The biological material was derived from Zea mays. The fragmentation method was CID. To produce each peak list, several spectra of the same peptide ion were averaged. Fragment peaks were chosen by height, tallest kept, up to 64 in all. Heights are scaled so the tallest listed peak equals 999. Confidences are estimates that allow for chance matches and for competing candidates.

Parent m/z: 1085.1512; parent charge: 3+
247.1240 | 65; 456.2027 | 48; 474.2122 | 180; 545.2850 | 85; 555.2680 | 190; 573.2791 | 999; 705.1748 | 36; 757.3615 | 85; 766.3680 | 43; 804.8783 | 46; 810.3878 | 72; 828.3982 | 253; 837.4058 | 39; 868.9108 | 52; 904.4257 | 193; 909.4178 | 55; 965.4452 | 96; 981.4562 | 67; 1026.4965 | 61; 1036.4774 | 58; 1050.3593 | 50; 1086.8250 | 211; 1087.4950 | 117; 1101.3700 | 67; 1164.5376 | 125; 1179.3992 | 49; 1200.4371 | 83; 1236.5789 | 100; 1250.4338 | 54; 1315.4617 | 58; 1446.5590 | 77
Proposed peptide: VESSAVPSAPTPDVAEAQAPVAEEDDDDDVDL (prob. 0.90)
Elemental formula: C135H209N33O60
Theoretical neutral mass: 3252.4318 Da
Share of listed intensity explained: 61%
Backbone bonds with an ion: 10 of 31
Marked peaks: 247.1240 y2, 456.2027 b5-H2O, 474.2122 b5, 545.2850 a6, 555.2680 b6-H2O, 573.2791 b6, 757.3615 b8, 810.3878 b9-H2O, 828.3982 b9, 1026.4965 b11, 1050.3593 y9, 1179.3992 y10, 1250.4338 y11, 1446.5590 y13